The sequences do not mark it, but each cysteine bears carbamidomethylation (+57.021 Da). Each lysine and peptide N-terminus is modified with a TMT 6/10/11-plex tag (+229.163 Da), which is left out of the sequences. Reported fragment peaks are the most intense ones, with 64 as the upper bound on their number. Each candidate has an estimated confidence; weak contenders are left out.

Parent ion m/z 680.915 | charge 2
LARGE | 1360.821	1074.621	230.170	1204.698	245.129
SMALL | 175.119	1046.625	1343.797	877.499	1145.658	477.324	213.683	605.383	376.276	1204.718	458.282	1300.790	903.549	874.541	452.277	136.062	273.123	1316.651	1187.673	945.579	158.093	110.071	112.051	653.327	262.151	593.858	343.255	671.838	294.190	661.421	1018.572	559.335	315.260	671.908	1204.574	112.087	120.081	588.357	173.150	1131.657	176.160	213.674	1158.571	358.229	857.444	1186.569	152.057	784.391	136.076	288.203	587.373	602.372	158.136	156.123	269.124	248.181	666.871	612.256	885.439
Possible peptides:
1. IDLEKER, 0.80
2. something else, 0.20
Precursor neutral mass: 1359.815 Da
Fragment assignments:
m/z 1360.82: p
m/z 230.17: whole tag
m/z 175.12: y1
m/z 458.28: b2
m/z 903.55: y5
m/z 452.28: y5²⁺
m/z 158.09: y1-NH3
m/z 593.86: b6²⁺
m/z 343.26: b1
m/z 661.42: y3
m/z 1018.57: y6
m/z 315.26: a1
m/z 671.91: p-H2O²⁺
m/z 112.09: imm. R-NH3

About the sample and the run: Taxon: Homo sapiens. Conditions of this sample: material: esophageal biopsy; multiplexed: Barrett's esophagus, paired adjacent normal and non-Barrett's control biopsies. Digest: trypsin. Spectrometer: Q Exactive HF-X. Fragment m/z values are singly charged equivalents where a charge could be assigned, and as recorded otherwise.